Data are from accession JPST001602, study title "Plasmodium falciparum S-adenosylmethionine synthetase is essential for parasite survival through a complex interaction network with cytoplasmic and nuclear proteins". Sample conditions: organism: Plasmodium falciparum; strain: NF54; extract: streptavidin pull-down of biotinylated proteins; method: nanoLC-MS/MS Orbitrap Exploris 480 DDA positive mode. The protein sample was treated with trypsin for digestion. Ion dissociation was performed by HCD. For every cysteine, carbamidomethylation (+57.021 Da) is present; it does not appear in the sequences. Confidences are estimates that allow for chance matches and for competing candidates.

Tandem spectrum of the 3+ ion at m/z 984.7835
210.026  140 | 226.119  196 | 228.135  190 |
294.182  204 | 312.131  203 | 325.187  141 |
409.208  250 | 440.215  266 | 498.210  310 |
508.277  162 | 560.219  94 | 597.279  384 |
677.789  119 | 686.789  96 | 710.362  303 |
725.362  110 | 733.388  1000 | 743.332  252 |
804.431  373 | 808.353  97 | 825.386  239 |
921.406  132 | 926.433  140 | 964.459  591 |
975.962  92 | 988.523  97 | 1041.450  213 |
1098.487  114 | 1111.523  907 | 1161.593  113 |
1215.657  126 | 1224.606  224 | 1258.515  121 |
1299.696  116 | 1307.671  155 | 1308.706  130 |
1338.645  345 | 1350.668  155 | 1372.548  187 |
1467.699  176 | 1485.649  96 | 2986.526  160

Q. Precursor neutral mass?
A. 2951.329 Da, found by subtracting 1.00728 from the m/z and multiplying the difference by 3.

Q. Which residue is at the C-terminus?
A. Lysine (K)

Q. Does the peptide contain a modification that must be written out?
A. No, there is none to report.

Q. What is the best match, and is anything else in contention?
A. SSHWVLDTDGCNLENIFCAPQVDFK (prob. 99%)

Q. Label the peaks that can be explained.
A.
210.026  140 ? | 226.119  196 internal-PQ | 228.135  190 internal-NL |
294.182  204 y2 | 312.131  203 b3 | 325.187  141 internal-PQV |
409.208  250 y3 | 440.215  266 internal-PQVD | 498.210  310 b4 |
508.277  162 y4 | 560.219  94 ? | 597.279  384 b5 |
677.789  119 b12-H2O(2+) | 686.789  96 b12(2+) | 710.362  303 b6 |
725.362  110 ? | 733.388  1000 y6 | 743.332  252 b13(2+) |
804.431  373 y7 | 808.353  97 ? | 825.386  239 b7 |
921.406  132 b16(2+) | 926.433  140 b8 | 964.459  591 y8 |
975.962  92 ? | 988.523  97 ? | 1041.450  213 b9 |
1098.487  114 b10 | 1111.523  907 y9 | 1161.593  113 ? |
1215.657  126 ? | 1224.606  224 y10 | 1258.515  121 b11 |
1299.696  116 ? | 1307.671  155 ? | 1308.706  130 ? |
1338.645  345 y11 | 1350.668  155 ? | 1372.548  187 b12 |
1467.699  176 y12 | 1485.649  96 b13 | 2986.526  160 ?

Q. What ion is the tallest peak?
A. m/z 733.388 is due to y6, that is, the last 6 residues (PQVDFK), charge 1+.

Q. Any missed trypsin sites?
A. None present.

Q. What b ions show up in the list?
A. b3, b4, b5, b6, b7, b8, b9, b10, b11, b12, b13 and b16.

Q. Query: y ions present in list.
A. y2, y3, y4, y6, y7, y8, y9, y10, y11 and y12.